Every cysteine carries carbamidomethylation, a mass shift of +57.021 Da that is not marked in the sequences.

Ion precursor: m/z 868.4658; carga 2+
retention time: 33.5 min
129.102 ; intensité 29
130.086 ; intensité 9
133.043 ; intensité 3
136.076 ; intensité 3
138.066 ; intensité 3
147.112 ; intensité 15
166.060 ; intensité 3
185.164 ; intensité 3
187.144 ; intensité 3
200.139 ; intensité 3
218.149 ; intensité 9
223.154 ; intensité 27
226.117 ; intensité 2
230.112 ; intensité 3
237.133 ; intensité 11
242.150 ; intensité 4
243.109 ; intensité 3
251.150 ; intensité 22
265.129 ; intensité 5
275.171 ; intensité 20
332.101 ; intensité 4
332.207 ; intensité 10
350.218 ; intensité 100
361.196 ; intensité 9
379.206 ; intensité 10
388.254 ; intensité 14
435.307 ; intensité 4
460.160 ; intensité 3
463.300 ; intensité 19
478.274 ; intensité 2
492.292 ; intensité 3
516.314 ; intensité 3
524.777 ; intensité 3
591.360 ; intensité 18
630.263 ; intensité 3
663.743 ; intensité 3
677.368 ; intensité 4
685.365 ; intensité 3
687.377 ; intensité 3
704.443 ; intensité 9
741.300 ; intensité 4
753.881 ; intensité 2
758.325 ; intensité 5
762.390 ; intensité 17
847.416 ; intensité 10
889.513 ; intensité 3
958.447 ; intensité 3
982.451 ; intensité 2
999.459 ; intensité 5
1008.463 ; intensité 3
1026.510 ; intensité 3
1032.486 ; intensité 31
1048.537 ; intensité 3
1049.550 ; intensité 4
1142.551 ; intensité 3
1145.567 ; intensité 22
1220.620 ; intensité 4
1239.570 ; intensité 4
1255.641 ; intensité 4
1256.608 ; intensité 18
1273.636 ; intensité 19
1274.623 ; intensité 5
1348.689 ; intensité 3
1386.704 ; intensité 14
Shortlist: {"IVHIQIGQCGNQIGAK": 0.99}
Mass error: -1.7 ppm | Intensity explained: 85% | Bonds covered: 12 of 15 | Species: Homo sapiens
Ions assigned:
129.102 ; intensité 29 y1-H2O
130.086 ; intensité 9 y1-NH3
133.043 ; intensité 3 imm(C(cam))
136.076 ; intensité 3 ?
138.066 ; intensité 3 ?
147.112 ; intensité 15 y1
166.060 ; intensité 3 ?
185.164 ; intensité 3 a2
187.144 ; intensité 3 ?
200.139 ; intensité 3 y2-H2O
218.149 ; intensité 9 y2
223.154 ; intensité 27 internal HI-CO
226.117 ; intensité 2 ?
230.112 ; intensité 3 ?
237.133 ; intensité 11 internal VH
242.150 ; intensité 4 internal IQ
243.109 ; intensité 3 internal NQ
251.150 ; intensité 22 internal HI
265.129 ; intensité 5 ?
275.171 ; intensité 20 y3
332.101 ; intensité 4 internal CGN
332.207 ; intensité 10 b3-H2O
350.218 ; intensité 100 b3
361.196 ; intensité 9 ?
379.206 ; intensité 10 internal HIQ
388.254 ; intensité 14 y4
435.307 ; intensité 4 a4
460.160 ; intensité 3 internal QCGN
463.300 ; intensité 19 b4
478.274 ; intensité 2 internal VHIQ
492.292 ; intensité 3 internal HIQI
516.314 ; intensité 3 y5
524.777 ; intensité 3 ?
591.360 ; intensité 18 b5
630.263 ; intensité 3 ?
663.743 ; intensité 3 ?
677.368 ; intensité 4 ?
685.365 ; intensité 3 ?
687.377 ; intensité 3 y7
704.443 ; intensité 9 b6
741.300 ; intensité 4 ?
753.881 ; intensité 2 y14-NH3^2+
758.325 ; intensité 5 ?
762.390 ; intensité 17 y14^2+
847.416 ; intensité 10 y8
889.513 ; intensité 3 b8
958.447 ; intensité 3 y9-NH3
982.451 ; intensité 2 ?
999.459 ; intensité 5 ?
1008.463 ; intensité 3 ?
1026.510 ; intensité 3 ?
1032.486 ; intensité 31 y10
1048.537 ; intensité 3 ?
1049.550 ; intensité 4 b9
1142.551 ; intensité 3 ?
1145.567 ; intensité 22 y11
1220.620 ; intensité 4 b11
1239.570 ; intensité 4 ?
1255.641 ; intensité 4 ?
1256.608 ; intensité 18 y12-NH3
1273.636 ; intensité 19 y12
1274.623 ; intensité 5 ?
1348.689 ; intensité 3 b12
1386.704 ; intensité 14 y13

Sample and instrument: Sample: Homo sapiens. Sample conditions: clinical group: rheumatoid arthritis; material: CD8+ T cells; treatment: tocilizumab; time: 4 months; method: LC-MS/MS Q Exactive. Fragmentation | HCD.